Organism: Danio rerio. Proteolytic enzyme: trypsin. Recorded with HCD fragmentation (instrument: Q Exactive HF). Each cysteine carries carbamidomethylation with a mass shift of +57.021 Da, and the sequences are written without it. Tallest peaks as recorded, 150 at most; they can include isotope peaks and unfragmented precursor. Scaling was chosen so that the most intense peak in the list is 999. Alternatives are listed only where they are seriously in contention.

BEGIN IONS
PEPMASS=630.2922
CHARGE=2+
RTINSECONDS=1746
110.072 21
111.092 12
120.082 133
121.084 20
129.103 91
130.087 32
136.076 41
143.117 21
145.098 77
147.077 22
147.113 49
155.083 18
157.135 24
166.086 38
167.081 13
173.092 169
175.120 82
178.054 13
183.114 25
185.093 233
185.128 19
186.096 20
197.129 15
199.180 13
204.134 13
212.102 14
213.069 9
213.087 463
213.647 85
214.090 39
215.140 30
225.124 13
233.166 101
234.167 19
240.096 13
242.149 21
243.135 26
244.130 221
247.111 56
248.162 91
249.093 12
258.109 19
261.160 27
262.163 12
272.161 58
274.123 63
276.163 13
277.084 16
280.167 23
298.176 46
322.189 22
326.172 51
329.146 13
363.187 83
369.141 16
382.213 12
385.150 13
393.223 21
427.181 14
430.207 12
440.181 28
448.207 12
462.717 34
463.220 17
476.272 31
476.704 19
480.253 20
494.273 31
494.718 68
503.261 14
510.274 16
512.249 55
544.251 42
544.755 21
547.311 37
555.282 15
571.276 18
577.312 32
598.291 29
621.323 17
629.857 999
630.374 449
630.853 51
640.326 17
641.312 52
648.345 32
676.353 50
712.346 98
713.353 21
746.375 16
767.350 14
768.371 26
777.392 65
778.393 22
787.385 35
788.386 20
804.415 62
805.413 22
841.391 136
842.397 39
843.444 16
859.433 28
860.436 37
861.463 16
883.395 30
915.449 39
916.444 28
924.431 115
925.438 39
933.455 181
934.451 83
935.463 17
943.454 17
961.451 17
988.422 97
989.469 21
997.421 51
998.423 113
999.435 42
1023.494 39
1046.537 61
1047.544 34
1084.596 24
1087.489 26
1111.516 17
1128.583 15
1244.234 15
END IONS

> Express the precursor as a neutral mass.
Taking the proton mass 1.00728 off the m/z and then multiplying by 2 gives 1258.570 Da.

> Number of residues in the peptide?
Number of residues: 11.

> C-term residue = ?
The residue is arginine (R).

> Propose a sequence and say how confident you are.
TAVM[Oxidation]EAM[Oxidation]TAFR
Posterior probability: 99%

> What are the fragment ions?
y1 (175.120); y2 (322.189); y3 (393.223); y4 (494.273); y5 (641.312); y6 (712.346); y7 (841.391); y8 (988.422); y8²⁺ (494.718); y9 (1087.489); y9²⁺ (544.251); b2 (173.092); b3 (272.161); y5-CH4SO (577.312); y6-CH4SO (648.345); y7-CH4SO (777.392); y8-CH4SO (924.431); y8-CH4SO²⁺ (462.717); y9-CH4SO (1023.494); y9-CH4SO²⁺ (512.249); b2-H2O (155.083); b6-CH4SO (555.282); a2 (145.098); prec-CH4SO²⁺ (598.291); imm F (120.082); imm F isotope (121.084); y8-CH4SO²⁺ isotope (463.220); y9²⁺ isotope (544.755); y6 isotope (713.353); y7-CH4SO isotope (778.393); y7 isotope (842.397); y8-CH4SO isotope (925.438)

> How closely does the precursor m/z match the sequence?
The error is +1.0 ppm relative to the theoretical m/z of 630.2916.

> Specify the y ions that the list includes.
y1, y2, y3, y4, y5, y6, y7, y8 and y9.